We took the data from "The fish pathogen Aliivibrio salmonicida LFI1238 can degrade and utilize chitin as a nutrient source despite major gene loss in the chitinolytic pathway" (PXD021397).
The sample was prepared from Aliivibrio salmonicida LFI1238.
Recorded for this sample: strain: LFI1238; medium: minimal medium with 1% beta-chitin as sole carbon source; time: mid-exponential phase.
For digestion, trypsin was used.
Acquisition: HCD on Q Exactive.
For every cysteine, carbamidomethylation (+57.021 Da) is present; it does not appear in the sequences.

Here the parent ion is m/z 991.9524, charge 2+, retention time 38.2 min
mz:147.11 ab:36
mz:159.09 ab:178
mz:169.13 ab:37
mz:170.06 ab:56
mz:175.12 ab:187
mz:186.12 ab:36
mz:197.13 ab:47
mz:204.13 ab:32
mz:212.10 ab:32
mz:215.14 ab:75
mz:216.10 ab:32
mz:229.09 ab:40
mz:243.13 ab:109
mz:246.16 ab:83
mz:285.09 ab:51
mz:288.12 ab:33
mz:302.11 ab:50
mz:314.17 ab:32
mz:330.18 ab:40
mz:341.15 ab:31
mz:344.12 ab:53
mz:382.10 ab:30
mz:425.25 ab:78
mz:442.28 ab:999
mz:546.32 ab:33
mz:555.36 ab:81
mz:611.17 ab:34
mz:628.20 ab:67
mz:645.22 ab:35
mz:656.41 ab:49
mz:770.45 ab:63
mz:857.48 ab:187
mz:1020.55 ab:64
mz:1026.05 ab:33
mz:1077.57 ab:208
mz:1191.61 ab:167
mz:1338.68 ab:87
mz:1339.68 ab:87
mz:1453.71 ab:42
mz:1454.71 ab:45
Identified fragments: 442.28 -> y_4, 1077.57 -> y_10, 857.48 -> y_8, 175.12 -> y_1, 159.09 -> imm W, 1191.61 -> y_11, 1339.68 -> y_12 isotope, 1338.68 -> y_12, 246.16 -> y_2, 555.36 -> y_5, 425.25 -> y_4-NH3, 215.14 -> internal TI, 628.20 -> b_5-NH3, 1020.55 -> y_9, 770.45 -> y_7, 344.12 -> internal DNN, 302.11 -> b_2, 656.41 -> y_6, 197.13 -> internal PV, 1454.71 -> y_13 isotope, 1453.71 -> y_13, 229.09 -> internal NN, 169.13 -> internal PV-CO, 645.22 -> b_5, 216.10 -> internal NT
Proposed peptide: WDNNDFNGYSNTIPVAR (very strong, 99%)
Formula: C87H123N25O29 | Share of listed intensity explained: 83% | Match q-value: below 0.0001 | Source protein: Trimethylamine-N-oxide reductase (torA, B6ES41) | Residues: 425-441 | Organism: Aliivibrio salmonicida | Neutral mass: 1981.890 Da